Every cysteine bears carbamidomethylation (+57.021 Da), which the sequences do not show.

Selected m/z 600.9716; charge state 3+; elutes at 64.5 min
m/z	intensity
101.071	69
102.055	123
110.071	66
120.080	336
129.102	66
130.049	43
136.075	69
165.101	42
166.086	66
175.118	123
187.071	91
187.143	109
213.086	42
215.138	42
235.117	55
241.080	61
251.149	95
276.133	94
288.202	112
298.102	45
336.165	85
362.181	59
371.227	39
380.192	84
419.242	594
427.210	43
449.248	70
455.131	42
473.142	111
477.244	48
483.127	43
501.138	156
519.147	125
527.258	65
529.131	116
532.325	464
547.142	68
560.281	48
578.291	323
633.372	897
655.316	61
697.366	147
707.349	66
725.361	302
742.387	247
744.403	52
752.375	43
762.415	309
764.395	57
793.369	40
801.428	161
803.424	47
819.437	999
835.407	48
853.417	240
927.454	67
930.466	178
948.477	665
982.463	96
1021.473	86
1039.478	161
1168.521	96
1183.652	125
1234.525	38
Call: TPHLEFQEGETIMLR
Estimated confidence: 0.99
Elemental formula: C79H125N21O25S; Monoisotopic mass: 1799.8876 Da; Mass error: +3.0 ppm; Bonds covered: 12 of 14; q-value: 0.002; Source protein: Low affinity immunoglobulin gamma Fc region receptor II-a (FCGR2A, P12318); Position in protein: 128-142; Neutral mass: 1799.893 Da; Residues the ladder does not order: T1-H3
Ions assigned:
101.071: Imm-Q
102.055: Imm-E
110.071: Imm-H
120.080: Imm-F
175.118: y1+
187.071: EG internal
187.143: TI-CO internal
215.138: TI internal
235.117: PH internal
251.149: HL internal
276.133: FQ internal
288.202: y2+
336.165: b3+
362.181: HLE-H2O internal
380.192: HLE internal
419.242: y3+
427.210: b7++
449.248: b4+
477.244: PHLE internal
527.258: HLEF internal
532.325: y4+
560.281: b5-H2O+
578.291: b5+
633.372: y5+
697.366: a6+
707.349: b6-H2O+
725.361: b6+
744.403: y6-H2O+
762.415: y6+
801.428: y7-H2O+
819.437: y7+
835.407: b7-H2O+
853.417: b7+
930.466: y8-H2O+
948.477: y8+
982.463: b8+
1021.473: b9-H2O+
1039.478: b9+
1168.521: b10+

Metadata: The sample: organism: Homo sapiens infected with Mycobacterium bovis BCG; strain: THP-1; material: macrophage-like cells (PMA-differentiated); treatment: infection with BCG-GFP; extract: HLA class I-bound peptides (W6/32 immunoprecipitation); fraction: pooled odd HPLC fractions. The experiment did not involve protease digestion of the sample. What were the spectra measured on? Orbitrap Fusion Lumos.